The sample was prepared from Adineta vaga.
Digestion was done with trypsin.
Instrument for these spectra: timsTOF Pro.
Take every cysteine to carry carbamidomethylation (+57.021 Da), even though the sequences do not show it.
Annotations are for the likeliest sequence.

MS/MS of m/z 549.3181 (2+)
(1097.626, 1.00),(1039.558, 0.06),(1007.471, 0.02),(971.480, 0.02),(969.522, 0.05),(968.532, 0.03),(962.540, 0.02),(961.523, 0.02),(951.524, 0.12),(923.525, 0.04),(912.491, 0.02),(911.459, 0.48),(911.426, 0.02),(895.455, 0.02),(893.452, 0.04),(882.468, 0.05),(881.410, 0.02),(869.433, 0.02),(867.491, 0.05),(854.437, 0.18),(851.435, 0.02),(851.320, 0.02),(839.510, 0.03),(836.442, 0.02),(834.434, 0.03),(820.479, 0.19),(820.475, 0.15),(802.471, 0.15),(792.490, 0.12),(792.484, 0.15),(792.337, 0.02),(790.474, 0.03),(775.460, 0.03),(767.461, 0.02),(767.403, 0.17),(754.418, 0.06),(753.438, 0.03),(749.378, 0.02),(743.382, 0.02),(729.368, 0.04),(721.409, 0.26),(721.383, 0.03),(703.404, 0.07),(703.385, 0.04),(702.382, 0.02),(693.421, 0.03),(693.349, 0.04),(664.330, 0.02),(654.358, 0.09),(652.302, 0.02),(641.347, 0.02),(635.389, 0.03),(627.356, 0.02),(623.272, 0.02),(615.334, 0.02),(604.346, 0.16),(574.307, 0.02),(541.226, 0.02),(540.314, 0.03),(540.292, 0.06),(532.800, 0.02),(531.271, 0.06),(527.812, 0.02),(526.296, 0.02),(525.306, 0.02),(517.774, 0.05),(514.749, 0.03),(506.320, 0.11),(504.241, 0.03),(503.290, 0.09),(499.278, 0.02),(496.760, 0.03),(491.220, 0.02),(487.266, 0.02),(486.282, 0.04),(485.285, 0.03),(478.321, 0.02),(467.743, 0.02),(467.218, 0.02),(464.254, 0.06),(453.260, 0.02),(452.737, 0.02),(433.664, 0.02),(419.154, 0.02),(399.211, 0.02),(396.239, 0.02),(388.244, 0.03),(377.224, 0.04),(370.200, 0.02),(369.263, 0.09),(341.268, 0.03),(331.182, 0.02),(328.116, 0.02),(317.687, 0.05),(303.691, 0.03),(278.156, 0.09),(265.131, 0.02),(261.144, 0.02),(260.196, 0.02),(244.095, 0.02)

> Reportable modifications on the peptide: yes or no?
No modification to report.

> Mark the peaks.
ion	m/z
y2 +MK	278.156
y3 +V	377.224
y4 +S	464.254
y6 +HQ	729.368
b3 +RLV	369.263
b4 +H	506.320
b5^2 +Q	317.687
b6 +S	721.409
b7 +V	820.479
b8 +M	951.524
y5-H2O	574.307
y8-H2O	923.525
b6-H2O	703.404
b7-H2O	802.471
b8-NH3^2	467.743
a3	341.268
a6	693.421
a7	792.484
p-H2O^2	540.314
p	1097.626

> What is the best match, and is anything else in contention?
1. RLVHQSVMK, 0.99